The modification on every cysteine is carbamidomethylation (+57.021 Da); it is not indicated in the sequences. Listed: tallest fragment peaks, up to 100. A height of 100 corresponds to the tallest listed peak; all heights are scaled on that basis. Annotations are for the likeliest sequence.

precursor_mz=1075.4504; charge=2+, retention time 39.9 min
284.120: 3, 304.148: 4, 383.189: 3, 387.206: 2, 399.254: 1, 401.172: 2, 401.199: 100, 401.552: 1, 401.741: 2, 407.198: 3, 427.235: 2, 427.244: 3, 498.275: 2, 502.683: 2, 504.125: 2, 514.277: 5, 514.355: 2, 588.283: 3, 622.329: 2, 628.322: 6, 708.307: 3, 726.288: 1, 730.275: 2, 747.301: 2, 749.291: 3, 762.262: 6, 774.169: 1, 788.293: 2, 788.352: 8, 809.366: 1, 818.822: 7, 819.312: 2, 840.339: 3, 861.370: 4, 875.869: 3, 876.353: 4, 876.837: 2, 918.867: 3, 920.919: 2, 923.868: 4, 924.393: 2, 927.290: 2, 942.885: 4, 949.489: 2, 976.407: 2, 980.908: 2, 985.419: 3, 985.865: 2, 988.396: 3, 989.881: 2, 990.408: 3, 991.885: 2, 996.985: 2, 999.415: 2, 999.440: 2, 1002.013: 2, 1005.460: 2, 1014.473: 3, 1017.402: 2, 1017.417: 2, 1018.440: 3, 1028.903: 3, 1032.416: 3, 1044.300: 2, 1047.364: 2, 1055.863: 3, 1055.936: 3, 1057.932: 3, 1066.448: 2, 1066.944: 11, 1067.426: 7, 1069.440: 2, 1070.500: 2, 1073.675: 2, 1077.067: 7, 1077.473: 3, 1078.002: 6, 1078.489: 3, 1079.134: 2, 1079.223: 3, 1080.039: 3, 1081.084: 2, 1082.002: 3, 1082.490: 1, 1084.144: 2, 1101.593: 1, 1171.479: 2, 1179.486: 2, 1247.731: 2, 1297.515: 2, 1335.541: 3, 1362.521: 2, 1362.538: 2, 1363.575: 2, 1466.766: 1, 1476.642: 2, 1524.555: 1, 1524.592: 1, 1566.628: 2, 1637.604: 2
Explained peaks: 401.199 = y4; 1066.944 = prec-NH3²⁺; 788.352 = y7; 818.822 = b13²⁺; 1067.426 = b9-H2O; 628.322 = y6; 514.277 = y5; 923.868 = b15²⁺; 304.148 = y3; 988.396 = b16²⁺; 918.867 = y15²⁺; 427.244 = b4; 284.120 = internal-PEG; 383.189 = y4-H2O; 1066.448 = prec-H2O²⁺; 1362.538 = b11; 747.301 = b6; 399.254 = a4
Suggested sequence: AELICCNHSNYCNLPEGV (confidence 90%)
Molecular formula: C88H136N26O31S3 | Theoretical neutral mass: 2148.9027 Da | Share of listed intensity explained: 47% | Cleavages seen: 9 of 17 | Observed mass: 2148.886 Da | Order not shown by the fragments: A1-L3, N7-Y11, G17-V18

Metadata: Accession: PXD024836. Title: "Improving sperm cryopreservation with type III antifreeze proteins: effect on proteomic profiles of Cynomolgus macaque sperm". Washed sperm were sonicated in lysis buffer, and protein was quantified by BCA and digested with trypsin. Peptides were separated on a 25 cm C18 column with a nanoElute UHPLC and analysed label-free on a timsTOF Pro in PASEF mode. The sample: organism: Macaca fascicularis; material: sperm. Protease for the digest: trypsin. Measurements were performed with timsTOF Pro as the instrument.